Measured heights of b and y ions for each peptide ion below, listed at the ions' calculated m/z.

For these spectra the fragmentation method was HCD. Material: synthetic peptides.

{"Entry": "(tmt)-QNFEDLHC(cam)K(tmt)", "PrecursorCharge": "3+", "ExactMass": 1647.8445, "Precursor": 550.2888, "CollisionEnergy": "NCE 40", "mz_array": [120.081,337.186,358.229,376.276,393.728,472.272,536.306,557.280,619.340,646.319,673.365,748.383,786.449,863.410,901.476,976.494], "intensity_array": [13,35,16,33,4,28,100,2,15,1,17,10,2,71,2,9], "assignment": ["imm. F","y3²⁺","b1","y1","y4²⁺","b2","y2","b7²⁺","b3","y8²⁺","y3","b4","y4","b5","y5","b6"]}

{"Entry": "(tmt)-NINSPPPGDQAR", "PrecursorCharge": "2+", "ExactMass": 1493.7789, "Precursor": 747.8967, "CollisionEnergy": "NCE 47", "mz_array": [175.119,246.156,322.162,344.213,370.688,374.215,419.214,457.297,489.242,546.263,571.340,643.316,658.372,740.369,837.421,924.453,1038.496], "intensity_array": [47,9,1,100,3,73,1,31,4,3,44,12,31,16,24,6,5], "assignment": ["y1","y2","y6²⁺","b1","y7²⁺","y3","y8²⁺","b2","y4","y5","b3","y6","b4","y7","y8","y9","y10"]}

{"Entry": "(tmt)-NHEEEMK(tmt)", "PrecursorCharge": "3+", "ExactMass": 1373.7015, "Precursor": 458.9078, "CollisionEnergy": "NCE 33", "mz_array": [241.140,305.661,344.213,370.182,376.276,434.704,481.272,507.316,610.315,636.359,765.401,894.444], "intensity_array": [82,92,44,76,100,41,100,88,19,55,45,12], "assignment": ["b2²⁺","b3²⁺","b1","b4²⁺","y1","b5²⁺","b2","y2","b3","y3","y4","y5"]}

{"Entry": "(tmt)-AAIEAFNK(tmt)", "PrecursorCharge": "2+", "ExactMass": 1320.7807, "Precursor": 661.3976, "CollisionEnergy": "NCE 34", "mz_array": [301.207,372.244,376.276,485.328,490.319,614.371,637.387,685.408,708.424,832.477,837.467,946.520,950.551,1021.588], "intensity_array": [67,100,56,75,40,92,49,59,70,38,75,24,47,61], "assignment": ["b1","b2","y1","b3","y2","b4","y3","b5","y4","b6","y5","b7","y6","y7"]}

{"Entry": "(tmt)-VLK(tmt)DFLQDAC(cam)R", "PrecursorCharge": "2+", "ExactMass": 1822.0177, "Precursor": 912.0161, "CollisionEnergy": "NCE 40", "mz_array": [175.119,329.239,335.150,406.187,521.214,531.342,587.884,649.272,651.913,691.358,709.426,744.945,747.900,762.356,799.581,824.960,909.425,914.608,1024.452,1061.676,1174.760,1302.819,1381.710,1417.846,1494.794,1648.913], "intensity_array": [40,35,7,100,10,9,7,5,6,1,26,4,5,7,9,3,72,33,14,6,3,4,5,12,9,8], "assignment": ["y1","b1","y2","y3","y4","b5²⁺","b6²⁺","y5","b7²⁺","y9²⁺","b8²⁺","b9²⁺","y10²⁺","y6","b3","b10²⁺","y7","b4","y8","b5","b6","b7","y9","b8","y10","b10"]}